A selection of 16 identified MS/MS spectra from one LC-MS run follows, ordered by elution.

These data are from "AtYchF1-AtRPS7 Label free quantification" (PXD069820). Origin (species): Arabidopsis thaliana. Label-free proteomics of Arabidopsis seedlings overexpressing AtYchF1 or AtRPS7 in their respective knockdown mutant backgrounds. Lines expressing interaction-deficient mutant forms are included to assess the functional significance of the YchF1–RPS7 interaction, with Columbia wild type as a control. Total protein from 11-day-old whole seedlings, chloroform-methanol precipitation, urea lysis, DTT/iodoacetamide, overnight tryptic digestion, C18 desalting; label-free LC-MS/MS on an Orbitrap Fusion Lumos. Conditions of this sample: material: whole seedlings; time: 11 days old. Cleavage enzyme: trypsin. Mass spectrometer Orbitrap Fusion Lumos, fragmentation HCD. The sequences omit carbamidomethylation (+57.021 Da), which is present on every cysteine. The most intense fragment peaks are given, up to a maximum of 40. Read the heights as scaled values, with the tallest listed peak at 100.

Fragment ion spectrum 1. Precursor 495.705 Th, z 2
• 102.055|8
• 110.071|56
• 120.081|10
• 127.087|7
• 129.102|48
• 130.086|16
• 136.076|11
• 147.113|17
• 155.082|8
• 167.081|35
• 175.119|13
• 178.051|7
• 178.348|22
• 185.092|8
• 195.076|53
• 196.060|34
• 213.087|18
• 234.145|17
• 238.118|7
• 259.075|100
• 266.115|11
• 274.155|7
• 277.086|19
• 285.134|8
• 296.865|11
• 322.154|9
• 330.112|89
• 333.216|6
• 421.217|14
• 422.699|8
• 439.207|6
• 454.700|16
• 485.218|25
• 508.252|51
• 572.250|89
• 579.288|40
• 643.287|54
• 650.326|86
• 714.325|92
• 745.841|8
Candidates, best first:
#1 EM[+15.9949]AASYM[+15.9949]R (99%)
Theoretical neutral mass: 989.3947 Da
Order not shown by the fragments: E1-M2
Fragment assignments: y1+ 175.12, y2+ 322.15, y3+ 485.22, y4+ 572.25, y5+ 643.29, y6+ 714.33, b2+ 277.09, y3-CH4SO+ 421.22, y4-CH4SO+ 508.25, y5-CH4SO+ 579.29, y6-CH4SO+ 650.33, b2-CH4SO+ 213.09, b2-H2O+ 259.08, b3-H2O+ 330.11, a1+ 102.06, immonium Y 136.08

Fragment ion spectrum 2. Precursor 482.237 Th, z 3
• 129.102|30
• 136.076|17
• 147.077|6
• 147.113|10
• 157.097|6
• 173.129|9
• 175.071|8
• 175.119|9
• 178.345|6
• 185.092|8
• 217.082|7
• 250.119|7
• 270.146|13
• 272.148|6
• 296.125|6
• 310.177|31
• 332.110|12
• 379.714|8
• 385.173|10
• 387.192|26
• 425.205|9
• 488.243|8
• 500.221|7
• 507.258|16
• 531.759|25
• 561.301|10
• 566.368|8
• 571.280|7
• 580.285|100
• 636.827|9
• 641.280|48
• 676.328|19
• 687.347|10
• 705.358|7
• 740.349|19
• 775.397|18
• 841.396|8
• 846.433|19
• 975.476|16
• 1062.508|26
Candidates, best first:
#1 TKNYPTVSEDYK (99%)
Theoretical neutral mass: 1443.6882 Da
Taxon: Arabidopsis thaliana
Order not shown by the fragments: T1-Y4, S8-E9
Fragment assignments: y1+ 147.11, y2+ 310.18, y3+ 425.21, y5+ 641.28, y6+ 740.35, y7+ 841.40, b4+ 507.26, b6+ 705.36, y1-H2O+ 129.10, y2-NH3++ 147.08, b6-H2O+ 687.35, internal-SED 332.11, immonium Y 136.08

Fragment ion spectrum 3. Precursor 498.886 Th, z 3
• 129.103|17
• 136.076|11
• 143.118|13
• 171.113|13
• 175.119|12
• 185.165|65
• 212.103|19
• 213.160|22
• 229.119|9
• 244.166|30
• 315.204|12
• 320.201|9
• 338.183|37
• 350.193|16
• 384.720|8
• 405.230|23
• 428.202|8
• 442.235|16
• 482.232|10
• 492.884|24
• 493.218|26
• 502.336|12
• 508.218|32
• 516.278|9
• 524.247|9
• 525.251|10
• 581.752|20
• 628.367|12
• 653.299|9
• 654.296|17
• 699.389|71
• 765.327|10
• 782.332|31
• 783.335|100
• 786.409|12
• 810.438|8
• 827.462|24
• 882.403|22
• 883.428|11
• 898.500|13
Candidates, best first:
#1 QGFFCSDHGSQPK (90%)
Theoretical neutral mass: 1493.6358 Da
Order not shown by the fragments: Q1-F3, S6-H8, G9-Q11, P12-K13
Fragment assignments: y2+ 244.17, y5+ 516.28, y8++ 428.20, y9++ 508.22, y10++ 581.75, y1-H2O+ 129.10, y4-NH3+ 442.24, precursor-H2O+++ 492.88, precursor-H2O+++ M+1 493.22

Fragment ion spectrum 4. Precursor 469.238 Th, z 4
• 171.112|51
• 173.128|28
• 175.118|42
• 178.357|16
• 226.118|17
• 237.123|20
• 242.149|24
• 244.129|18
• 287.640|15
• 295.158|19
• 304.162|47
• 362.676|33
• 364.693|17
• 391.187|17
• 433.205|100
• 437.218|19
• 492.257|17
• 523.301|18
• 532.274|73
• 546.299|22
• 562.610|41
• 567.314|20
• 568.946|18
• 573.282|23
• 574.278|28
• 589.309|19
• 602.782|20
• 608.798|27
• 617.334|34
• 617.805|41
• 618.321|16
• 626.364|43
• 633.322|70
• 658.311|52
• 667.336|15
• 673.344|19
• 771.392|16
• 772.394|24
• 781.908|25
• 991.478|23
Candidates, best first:
#1 GLEELKNESEQAENKR (90%)
Theoretical neutral mass: 1872.9177 Da
Order not shown by the fragments: G1-L2, E3-K6, N7-Q11, E13-K15
Fragment assignments: y1+ 175.12, y4+ 546.30, y5+ 617.33, y10++ 602.78, b2+ 171.11, y11-NH3++ 658.31
Likely also present: AVDKDELTVEER, 3+, precursor 468.57. Ions: y2+ 304.16, y3+ 433.21, y4+ 532.27, y5+ 633.32, b7+ 771.39

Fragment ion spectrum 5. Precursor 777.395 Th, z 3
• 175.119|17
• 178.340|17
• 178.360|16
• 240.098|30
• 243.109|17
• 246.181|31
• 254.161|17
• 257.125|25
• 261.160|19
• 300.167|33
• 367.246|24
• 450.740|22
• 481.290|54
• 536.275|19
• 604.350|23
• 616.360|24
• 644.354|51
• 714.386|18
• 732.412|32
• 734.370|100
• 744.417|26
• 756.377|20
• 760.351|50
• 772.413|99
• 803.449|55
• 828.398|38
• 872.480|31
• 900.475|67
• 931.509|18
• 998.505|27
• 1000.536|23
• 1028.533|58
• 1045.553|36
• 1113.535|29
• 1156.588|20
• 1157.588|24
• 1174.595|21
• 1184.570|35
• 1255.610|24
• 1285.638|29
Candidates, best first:
#1 RPLNYQQQQENQAQNMLVK (99%)
Theoretical neutral mass: 2329.1597 Da
Taxon: Arabidopsis thaliana
Order not shown by the fragments: R1-P2, N15-L17, V18-K19
Fragment assignments: y2+ 246.18, y5+ 604.35, y6+ 732.41, y7+ 803.45, y8+ 931.51, y9+ 1045.55, y10+ 1174.60, b2+ 254.16, b3+ 367.25, b4+ 481.29, b5+ 644.35, b6+ 772.41, b7+ 900.48, b7++ 450.74, b8+ 1028.53, b9+ 1156.59, b10+ 1285.64, b3-H2O++ 175.12, a5+ 616.36, a6+ 744.42, a7+ 872.48, a8+ 1000.54, internal-NQ 243.11, internal-QQ 257.13, b9+ M+1 1157.59

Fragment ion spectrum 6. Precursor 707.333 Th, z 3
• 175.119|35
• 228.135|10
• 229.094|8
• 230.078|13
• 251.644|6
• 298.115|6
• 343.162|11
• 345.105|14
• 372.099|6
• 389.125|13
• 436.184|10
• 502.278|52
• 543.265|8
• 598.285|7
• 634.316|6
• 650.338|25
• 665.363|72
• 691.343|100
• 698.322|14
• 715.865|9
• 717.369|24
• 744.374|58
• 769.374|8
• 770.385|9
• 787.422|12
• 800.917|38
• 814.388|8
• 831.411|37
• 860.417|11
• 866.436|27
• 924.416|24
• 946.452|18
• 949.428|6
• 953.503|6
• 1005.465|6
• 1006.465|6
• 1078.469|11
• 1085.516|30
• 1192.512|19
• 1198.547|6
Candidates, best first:
#1 NNCMLGMGSGQPNRVESLR (90%)
Theoretical neutral mass: 2118.9721 Da
Order not shown by the fragments: G8-L18
Fragment assignments: y1+ 175.12, y12++ 650.34, y13++ 715.87, y14++ 744.37, y15++ 800.92, y16++ 866.44, y17++ 946.45, b2+ 229.09, b3+ 389.13, b3-NH3+ 372.10

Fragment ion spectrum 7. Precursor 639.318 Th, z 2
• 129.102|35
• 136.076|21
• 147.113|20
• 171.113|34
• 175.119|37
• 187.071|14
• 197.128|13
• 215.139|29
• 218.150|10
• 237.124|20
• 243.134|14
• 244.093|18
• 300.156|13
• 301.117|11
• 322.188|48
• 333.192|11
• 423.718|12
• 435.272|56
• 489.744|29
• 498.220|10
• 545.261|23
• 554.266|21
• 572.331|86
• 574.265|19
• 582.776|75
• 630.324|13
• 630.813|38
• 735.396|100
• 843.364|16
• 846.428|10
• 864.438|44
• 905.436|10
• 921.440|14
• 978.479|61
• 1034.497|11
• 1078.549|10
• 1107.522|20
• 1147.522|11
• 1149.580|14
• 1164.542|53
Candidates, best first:
#1 LGENEYHLFR (99%)
Theoretical neutral mass: 1276.6200 Da
Order not shown by the fragments: none
Fragment assignments: y1+ 175.12, y2+ 322.19, y3+ 435.27, y4+ 572.33, y5+ 735.40, y6+ 864.44, y7+ 978.48, y7++ 489.74, y8+ 1107.52, y8++ 554.27, y9+ 1164.54, y9++ 582.78, b2+ 171.11, b3+ 300.16, b7+ 843.36, y6-H2O+ 846.43, y6-H2O++ 423.72, y8-H2O++ 545.26, y9-NH3+ 1147.52, y9-NH3++ 574.27, internal-GE 187.07, internal-EN 244.09, internal-GEN 301.12, immonium Y 136.08

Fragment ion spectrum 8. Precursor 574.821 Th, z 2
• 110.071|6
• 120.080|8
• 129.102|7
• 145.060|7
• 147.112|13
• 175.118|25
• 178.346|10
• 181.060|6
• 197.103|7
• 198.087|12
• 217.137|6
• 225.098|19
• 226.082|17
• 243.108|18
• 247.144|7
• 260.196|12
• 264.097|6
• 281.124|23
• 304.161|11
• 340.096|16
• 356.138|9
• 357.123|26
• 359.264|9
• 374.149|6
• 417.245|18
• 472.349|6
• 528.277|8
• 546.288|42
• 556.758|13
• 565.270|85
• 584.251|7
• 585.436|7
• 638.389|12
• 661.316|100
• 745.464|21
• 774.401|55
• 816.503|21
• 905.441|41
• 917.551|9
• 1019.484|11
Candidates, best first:
#1 GSSTACIIVLK (90%)
Theoretical neutral mass: 1147.6271 Da
Taxon: Arabidopsis thaliana
Order not shown by the fragments: G1-S2
Fragment assignments: y1+ 147.11, y2+ 260.20, y3+ 359.26, y4+ 472.35, y5+ 585.44, y6+ 745.46, y7+ 816.50, y8+ 917.55, b2+ 145.06, y1-H2O+ 129.10
Likely also present: QNMLDEIER, 2+, precursor 574.27. Ions: y1+ 175.12, b2+ 243.11, y2+ 304.16, b3+ 374.15, y3+ 417.25, y4+ 546.29, y5+ 661.32, y6+ 774.40, y7+ 905.44, y8+ 1019.48

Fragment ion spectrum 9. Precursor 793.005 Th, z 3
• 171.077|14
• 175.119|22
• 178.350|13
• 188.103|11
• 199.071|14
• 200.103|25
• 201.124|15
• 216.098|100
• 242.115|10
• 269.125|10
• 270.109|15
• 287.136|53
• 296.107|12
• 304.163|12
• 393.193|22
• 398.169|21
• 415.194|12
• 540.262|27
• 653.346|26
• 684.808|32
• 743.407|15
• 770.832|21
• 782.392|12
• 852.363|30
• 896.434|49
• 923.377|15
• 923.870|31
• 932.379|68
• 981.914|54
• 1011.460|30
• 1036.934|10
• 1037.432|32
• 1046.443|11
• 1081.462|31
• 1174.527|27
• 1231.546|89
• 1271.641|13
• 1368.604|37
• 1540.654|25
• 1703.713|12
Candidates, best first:
#1 TNAQVCYGDHGYDNELFSMR (99%)
Theoretical neutral mass: 2375.9899 Da
Order not shown by the fragments: T1-N2, G8-D9, S18-M19
Fragment assignments: y1+ 175.12, y3+ 393.19, y4+ 540.26, y5+ 653.35, y6+ 782.39, y7+ 896.43, y8+ 1011.46, y9+ 1174.53, y10+ 1231.55, y11+ 1368.60, y11++ 684.81, y13+ 1540.65, y13++ 770.83, y14+ 1703.71, y14++ 852.36, y15++ 932.38, y16++ 981.91, y18++ 1081.46, b2+ 216.10, b3+ 287.14, b4+ 415.19, y15-H2O++ 923.38, y15-NH3++ 923.87, y17-H2O++ 1036.93, y17-NH3++ 1037.43, b2-NH3+ 199.07, b3-H2O+ 269.13, b3-NH3+ 270.11, b4-NH3+ 398.17, a2+ 188.10, internal-AQ 200.10

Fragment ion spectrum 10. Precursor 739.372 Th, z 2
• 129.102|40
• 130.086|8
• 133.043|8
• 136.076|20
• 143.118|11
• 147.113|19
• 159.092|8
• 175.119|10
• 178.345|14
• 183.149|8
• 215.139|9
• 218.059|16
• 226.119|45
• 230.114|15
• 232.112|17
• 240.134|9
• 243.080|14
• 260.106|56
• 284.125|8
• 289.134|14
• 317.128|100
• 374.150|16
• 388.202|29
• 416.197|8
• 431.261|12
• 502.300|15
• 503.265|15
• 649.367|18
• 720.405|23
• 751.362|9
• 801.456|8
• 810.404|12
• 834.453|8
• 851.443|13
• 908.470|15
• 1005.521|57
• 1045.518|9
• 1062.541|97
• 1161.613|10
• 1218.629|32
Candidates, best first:
#1 VCGVGPGMAFANAVK (99%)
Theoretical neutral mass: 1476.7217 Da
Order not shown by the fragments: V1-C2, N12-V14
Fragment assignments: y1+ 147.11, y4+ 431.26, y5+ 502.30, y6+ 649.37, y7+ 720.41, y8+ 851.44, y9+ 908.47, y10+ 1005.52, y10++ 503.27, y11+ 1062.54, y12+ 1161.61, y13+ 1218.63, b2+ 260.11, b3+ 317.13, b4+ 416.20, y1-H2O+ 129.10, y1-NH3+ 130.09, y11-NH3+ 1045.52, a2+ 232.11, a3+ 289.13, a4+ 388.20, internal-CG 218.06, internal-CGVG 374.15, immonium C(cam) 133.04

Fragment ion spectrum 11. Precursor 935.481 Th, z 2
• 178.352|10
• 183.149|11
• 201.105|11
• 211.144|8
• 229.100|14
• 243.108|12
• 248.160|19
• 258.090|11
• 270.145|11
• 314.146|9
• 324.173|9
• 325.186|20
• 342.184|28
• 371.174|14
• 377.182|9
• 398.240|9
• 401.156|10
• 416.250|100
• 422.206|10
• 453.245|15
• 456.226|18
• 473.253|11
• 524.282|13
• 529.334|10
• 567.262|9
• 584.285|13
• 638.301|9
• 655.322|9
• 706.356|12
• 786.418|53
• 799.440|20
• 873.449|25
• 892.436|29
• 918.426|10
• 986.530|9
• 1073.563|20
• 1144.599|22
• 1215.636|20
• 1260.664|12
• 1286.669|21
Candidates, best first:
#1 MPINQAAASLSPCLPATK (99%)
Theoretical neutral mass: 1868.9488 Da
Order not shown by the fragments: M1-P2, P12-C13, P15-A16, T17-K18
Fragment assignments: y2+ 248.16, y4+ 416.25, y5+ 529.33, y7+ 786.42, y8+ 873.45, y9+ 986.53, y10+ 1073.56, y11+ 1144.60, y12+ 1215.64, y13+ 1286.67, b2+ 229.10, b3+ 342.18, b4+ 456.23, b5+ 584.29, b6+ 655.32, y4-H2O+ 398.24, b3-H2O+ 324.17, b5-NH3+ 567.26, b6-NH3+ 638.30, a2+ 201.11, internal-PI-CO 183.15, internal-PI 211.14, internal-NQ 243.11, internal-PC 258.09, internal-PAT 270.15, internal-NQA 314.15, internal-PIN 325.19, internal-PCL 371.17, internal-PINQ 453.25, internal-PINQA 524.28

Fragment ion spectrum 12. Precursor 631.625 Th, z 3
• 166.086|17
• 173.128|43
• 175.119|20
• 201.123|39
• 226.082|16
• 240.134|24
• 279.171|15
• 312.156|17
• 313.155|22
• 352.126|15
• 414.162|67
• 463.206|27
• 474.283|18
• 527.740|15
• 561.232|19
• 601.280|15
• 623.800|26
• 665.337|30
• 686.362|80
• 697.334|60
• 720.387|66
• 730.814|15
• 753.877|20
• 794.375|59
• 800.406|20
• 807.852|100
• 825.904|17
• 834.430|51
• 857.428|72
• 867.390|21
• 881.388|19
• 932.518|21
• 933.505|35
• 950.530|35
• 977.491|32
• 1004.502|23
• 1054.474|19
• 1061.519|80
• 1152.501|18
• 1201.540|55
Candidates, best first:
#1 GPGGGHPDLEHFPGGSDFI (90%)
Theoretical neutral mass: 1891.8489 Da
Order not shown by the fragments: G1-H6, P7-H11, P13-D17
Fragment assignments: y2+ 279.17, b6+ 463.21, b11+ 1054.47, b11++ 527.74, b12+ 1201.54, b12++ 601.28, b17++ 807.85, b18++ 881.39
Likely also present: VTGFGNPDWLR, 2+, precursor 631.32. Ions: y1+ 175.12, b2+ 201.12, y3+ 474.28, y5+ 686.36, y6+ 800.41, y7+ 857.43, y8+ 1004.50, y9+ 1061.52

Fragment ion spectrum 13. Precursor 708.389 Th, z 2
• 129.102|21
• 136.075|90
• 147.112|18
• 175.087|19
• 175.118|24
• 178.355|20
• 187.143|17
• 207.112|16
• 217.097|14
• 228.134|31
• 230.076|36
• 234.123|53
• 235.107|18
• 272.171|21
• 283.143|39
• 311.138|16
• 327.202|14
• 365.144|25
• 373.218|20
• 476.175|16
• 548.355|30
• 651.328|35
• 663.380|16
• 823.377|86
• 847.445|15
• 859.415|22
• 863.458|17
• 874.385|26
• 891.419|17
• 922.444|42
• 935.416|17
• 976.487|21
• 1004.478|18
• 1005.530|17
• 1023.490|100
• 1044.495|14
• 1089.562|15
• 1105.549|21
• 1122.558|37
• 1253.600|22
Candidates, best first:
#1 INVLEAQLSCLR (90%)
Theoretical neutral mass: 1414.7602 Da
Order not shown by the fragments: I1-N2, A6-L11
Fragment assignments: y1+ 175.12, y7+ 847.45, y8+ 976.49, y9+ 1089.56, b2+ 228.13, b3+ 327.20

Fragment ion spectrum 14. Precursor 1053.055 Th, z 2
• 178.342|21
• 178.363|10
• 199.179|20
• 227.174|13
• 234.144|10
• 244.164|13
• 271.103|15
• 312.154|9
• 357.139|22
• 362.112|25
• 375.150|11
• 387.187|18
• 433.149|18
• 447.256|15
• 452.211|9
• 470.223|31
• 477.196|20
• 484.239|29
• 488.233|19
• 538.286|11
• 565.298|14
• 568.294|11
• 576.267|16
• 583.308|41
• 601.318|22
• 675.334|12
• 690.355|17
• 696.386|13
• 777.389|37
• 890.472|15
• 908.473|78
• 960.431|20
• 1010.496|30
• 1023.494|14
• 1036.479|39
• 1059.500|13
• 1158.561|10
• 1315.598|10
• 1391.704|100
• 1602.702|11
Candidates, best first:
#1 LIGTDTIPASLDPTYDVVSK (90%)
Theoretical neutral mass: 2104.0940 Da
Taxon: Arabidopsis thaliana
Order not shown by the fragments: G3-T6, P8-L11, P13-V18, S19-K20
Fragment assignments: y2+ 234.14, y8+ 908.47, y9+ 1023.49, y13+ 1391.70, b2+ 227.17, b6+ 601.32, b6-H2O+ 583.31, b7-H2O+ 696.39, a2+ 199.18, internal-GTDT 375.15, internal-IGTD 387.19, internal-DPTY 477.20, internal-PASLD 484.24, internal-PTYDV 576.27, internal-PTYDVV 675.33

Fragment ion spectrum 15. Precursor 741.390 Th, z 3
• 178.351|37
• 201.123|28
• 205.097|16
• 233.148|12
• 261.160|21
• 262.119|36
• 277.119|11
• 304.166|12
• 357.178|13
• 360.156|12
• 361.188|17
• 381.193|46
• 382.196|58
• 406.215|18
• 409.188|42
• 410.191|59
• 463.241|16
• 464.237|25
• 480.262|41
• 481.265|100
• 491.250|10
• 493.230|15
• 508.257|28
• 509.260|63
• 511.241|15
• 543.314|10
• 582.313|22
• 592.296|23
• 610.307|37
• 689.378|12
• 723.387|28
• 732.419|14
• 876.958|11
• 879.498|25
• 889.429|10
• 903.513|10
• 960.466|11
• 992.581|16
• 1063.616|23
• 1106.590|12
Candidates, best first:
#1 AGLDLDCGPFLAIFTEGAVKK (90%)
Theoretical neutral mass: 2221.1453 Da
Order not shown by the fragments: A1-D4, D6-L11, T15-K21
Fragment assignments: y7+ 732.42, y8+ 879.50, y9+ 992.58, y10+ 1063.62, y16++ 876.96, b4+ 357.18

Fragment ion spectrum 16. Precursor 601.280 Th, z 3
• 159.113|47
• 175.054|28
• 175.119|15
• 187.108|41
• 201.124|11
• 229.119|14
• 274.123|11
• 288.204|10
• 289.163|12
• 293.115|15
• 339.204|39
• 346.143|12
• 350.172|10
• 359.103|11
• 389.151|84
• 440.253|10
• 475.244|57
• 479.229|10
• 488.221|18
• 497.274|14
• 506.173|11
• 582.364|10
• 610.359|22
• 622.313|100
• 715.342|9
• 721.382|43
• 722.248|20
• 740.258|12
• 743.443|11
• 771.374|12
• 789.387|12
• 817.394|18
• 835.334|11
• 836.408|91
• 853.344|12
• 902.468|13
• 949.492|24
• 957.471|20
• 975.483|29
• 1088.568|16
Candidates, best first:
#1 ECSFESLLDVFWNR (99%)
Theoretical neutral mass: 1800.8141 Da
Order not shown by the fragments: E1-S6
Fragment assignments: y1+ 175.12, y2+ 289.16, y3+ 475.24, y4+ 622.31, y5+ 721.38, y6+ 836.41, y7+ 949.49, b6+ 740.26, b7+ 853.34, b3-H2O+ 359.10, b4-H2O+ 506.17, b6-H2O+ 722.25, b7-H2O+ 835.33, internal-SL 201.12, internal-LD 229.12